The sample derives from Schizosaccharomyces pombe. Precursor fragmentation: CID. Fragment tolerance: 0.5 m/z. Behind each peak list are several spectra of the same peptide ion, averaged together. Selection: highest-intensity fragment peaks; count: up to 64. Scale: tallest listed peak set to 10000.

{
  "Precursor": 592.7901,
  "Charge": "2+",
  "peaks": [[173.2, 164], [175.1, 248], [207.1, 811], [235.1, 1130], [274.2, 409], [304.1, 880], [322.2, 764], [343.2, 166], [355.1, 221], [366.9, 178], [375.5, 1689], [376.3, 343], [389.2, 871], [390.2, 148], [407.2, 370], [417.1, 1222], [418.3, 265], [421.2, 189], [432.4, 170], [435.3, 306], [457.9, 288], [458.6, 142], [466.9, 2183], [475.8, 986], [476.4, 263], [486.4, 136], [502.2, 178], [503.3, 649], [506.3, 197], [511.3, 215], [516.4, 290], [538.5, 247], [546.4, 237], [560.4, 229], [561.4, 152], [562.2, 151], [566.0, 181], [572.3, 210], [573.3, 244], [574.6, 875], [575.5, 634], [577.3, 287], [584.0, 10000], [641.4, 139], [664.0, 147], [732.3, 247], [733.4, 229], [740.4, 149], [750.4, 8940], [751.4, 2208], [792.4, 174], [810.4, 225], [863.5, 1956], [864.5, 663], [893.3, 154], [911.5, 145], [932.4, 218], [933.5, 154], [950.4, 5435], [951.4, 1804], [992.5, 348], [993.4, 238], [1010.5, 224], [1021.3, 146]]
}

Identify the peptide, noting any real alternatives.
#1 YASIC[+57.0215]SQTVR, confident, 99%

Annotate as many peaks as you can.
175.1  y1+ +R
274.2  y2+ +V
503.3  y4+ +QT
750.4  y6+ +C[+57.0215]S
863.5  y7+ +I
950.4  y8+ +S
475.8  y8++
511.3  y9++ +A
235.1  b2+ +YA
322.2  b3+ +S
435.3  b4+ +I
810.4  b7+ +C[+57.0215]SQ
1010.5  b9+ +TV
572.3  y5-H2O+
573.3  y5-NH3+
732.3  y6-H2O+
466.9  y8-H2O++
304.1  b3-H2O+
577.3  b5-H2O+
992.5  b9-H2O+
207.1  a2+
407.2  a4+
584.0  precursor-H2O++
751.4  y6+ isotope
864.5  y7+ isotope
951.4  y8+ isotope

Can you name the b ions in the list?
b2, b3, b4, b7 and b9.

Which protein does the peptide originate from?
Putative ATP synthase subunit epsilon, mitochondrial (atp15, P87316), residues 14 to 23.

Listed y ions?
y1, y2, y4, y6, y7, y8 and y9.

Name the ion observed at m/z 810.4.
At m/z 810.4: b7+, corresponding to the first 7 residues (YASICSQ), charge 1+.